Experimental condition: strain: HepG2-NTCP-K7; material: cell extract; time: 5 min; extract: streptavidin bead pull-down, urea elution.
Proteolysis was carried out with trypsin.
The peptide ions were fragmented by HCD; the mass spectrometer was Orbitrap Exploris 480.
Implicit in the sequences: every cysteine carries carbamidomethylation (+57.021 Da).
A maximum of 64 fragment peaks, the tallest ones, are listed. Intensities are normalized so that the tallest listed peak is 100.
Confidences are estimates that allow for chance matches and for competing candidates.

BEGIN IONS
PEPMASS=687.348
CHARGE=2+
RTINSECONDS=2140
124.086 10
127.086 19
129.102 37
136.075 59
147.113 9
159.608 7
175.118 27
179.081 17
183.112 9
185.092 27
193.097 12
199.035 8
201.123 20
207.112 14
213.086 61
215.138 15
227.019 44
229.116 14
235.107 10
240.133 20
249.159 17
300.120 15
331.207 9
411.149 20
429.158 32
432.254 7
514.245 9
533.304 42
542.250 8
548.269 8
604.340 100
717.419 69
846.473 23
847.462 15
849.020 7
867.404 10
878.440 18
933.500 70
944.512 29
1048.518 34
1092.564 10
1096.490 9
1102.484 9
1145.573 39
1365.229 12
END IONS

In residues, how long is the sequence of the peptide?
Residues: 13.

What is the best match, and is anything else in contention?
LDPDSEIATTGVR
Estimated probability: 99%
Runners-up: nothing close

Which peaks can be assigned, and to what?
- 175.118: y1
- 331.207: y3
- 432.254: y4
- 533.304: y5
- 604.340: y6
- 717.419: y7
- 846.473: y8
- 933.500: y9
- 1048.518: y10
- 1145.573: y11
- 229.116: b2
- 201.123: a2
- 185.092: DP-CO internal
- 213.086: DP internal
- 300.120: PDS internal
- 429.158: PDSE internal

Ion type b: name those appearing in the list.
b2.

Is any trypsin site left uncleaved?
There are none.